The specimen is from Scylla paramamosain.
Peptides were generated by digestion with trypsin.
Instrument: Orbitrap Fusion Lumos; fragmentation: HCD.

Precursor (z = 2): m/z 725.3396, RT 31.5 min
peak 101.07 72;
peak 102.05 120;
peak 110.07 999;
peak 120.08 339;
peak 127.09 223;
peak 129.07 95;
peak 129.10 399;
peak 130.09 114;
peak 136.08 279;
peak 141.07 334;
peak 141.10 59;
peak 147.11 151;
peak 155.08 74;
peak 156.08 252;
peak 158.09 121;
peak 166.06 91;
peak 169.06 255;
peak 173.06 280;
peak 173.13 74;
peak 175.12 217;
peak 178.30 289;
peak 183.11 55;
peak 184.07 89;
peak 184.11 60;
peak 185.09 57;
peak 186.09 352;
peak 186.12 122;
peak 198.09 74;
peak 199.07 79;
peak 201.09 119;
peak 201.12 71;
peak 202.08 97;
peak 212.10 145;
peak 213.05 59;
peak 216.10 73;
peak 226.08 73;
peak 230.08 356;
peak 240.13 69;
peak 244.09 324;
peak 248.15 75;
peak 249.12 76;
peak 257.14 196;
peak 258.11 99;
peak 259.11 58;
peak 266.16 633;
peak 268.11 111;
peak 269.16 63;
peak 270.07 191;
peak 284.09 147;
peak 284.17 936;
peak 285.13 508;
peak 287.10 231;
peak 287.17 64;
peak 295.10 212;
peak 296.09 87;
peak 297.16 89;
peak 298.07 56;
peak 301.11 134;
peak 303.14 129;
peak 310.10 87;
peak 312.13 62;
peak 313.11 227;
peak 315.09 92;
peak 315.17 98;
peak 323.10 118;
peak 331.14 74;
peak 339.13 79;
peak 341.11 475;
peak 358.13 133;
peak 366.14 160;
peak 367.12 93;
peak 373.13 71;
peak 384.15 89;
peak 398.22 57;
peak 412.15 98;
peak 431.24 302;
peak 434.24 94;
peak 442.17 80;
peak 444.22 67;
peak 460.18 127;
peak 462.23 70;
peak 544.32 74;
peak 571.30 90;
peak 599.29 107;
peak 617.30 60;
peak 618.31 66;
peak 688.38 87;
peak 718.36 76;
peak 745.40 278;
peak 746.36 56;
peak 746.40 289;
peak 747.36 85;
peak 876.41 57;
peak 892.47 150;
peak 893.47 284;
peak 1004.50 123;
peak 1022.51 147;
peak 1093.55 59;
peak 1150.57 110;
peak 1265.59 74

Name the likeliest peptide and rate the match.
ANDGAEFGGSLFHK
Confidence in the match: 99%
Other contenders: nothing close

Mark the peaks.
147.11 is y1; 284.17 is y2; 431.24 is y3; 544.32 is y4; 688.38 is y6; 745.40 is y7; 892.47 is y8; 186.09 is b2; 301.11 is b3; 358.13 is b4; 129.10 is y1-H2O; 130.09 is y1-NH3; 266.16 is y2-H2O; 169.06 is b2-NH3; 284.09 is b3-NH3; 341.11 is b4-NH3; 412.15 is b5-NH3; 158.09 is a2; 184.07 is internal GGS-H2O; 202.08 is internal GGS; 244.09 is internal DGA; 258.11 is internal GAE; 287.10 is internal NDG; 315.17 is internal GGSL; 373.13 is internal DGAE; 398.22 is internal LFH; 102.05 is immonium E; 110.07 is immonium H; 120.08 is immonium F